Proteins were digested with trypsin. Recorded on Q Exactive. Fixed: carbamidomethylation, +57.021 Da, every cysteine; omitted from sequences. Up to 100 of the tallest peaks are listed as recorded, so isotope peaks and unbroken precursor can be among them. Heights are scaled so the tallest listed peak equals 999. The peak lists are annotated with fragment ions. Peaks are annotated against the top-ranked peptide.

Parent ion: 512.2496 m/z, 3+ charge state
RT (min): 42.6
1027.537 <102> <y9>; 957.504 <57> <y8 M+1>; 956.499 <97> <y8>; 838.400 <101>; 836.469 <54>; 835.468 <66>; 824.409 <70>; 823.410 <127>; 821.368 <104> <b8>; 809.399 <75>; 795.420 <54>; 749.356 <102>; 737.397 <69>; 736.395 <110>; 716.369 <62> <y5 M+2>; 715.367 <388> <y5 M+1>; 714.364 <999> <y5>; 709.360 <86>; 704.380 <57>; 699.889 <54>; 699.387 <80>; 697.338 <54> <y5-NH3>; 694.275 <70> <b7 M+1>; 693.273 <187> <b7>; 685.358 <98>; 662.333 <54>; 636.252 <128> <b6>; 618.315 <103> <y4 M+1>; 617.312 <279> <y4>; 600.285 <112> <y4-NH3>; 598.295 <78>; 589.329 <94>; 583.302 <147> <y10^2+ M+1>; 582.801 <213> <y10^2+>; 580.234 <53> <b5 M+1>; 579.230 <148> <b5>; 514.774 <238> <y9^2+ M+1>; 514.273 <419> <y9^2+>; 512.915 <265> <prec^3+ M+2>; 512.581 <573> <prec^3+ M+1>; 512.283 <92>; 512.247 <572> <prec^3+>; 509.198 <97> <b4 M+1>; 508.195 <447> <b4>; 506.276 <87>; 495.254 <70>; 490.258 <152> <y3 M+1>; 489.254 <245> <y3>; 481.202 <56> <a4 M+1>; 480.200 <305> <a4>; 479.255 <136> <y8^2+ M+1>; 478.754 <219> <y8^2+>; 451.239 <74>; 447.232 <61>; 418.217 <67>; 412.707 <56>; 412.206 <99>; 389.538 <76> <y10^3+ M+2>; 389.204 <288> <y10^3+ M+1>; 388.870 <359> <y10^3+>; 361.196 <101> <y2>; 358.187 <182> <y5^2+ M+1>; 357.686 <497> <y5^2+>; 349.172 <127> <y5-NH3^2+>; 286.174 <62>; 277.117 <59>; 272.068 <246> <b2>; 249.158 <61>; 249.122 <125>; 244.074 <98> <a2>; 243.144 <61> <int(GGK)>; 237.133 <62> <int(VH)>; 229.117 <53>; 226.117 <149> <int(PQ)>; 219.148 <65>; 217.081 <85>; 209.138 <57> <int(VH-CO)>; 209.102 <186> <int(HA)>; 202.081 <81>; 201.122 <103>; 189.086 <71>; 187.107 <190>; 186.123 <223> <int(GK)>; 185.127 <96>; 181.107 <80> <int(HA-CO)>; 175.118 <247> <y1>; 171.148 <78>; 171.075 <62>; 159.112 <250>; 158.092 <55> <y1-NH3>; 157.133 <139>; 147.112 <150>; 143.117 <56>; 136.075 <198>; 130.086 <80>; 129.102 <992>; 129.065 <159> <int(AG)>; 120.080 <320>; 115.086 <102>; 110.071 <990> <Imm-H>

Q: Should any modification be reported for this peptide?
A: Yes, cyclisation to pyroglutamate on the N-terminus.

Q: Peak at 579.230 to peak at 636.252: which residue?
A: With a residue mass of 57.021, glycine (G) matches the gap of 57.022.

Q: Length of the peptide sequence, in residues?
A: Residues: 13.

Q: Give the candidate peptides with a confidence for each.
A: (pyro)-QCVHAGGKPQQWR
How sure: 99%
Other candidates: none found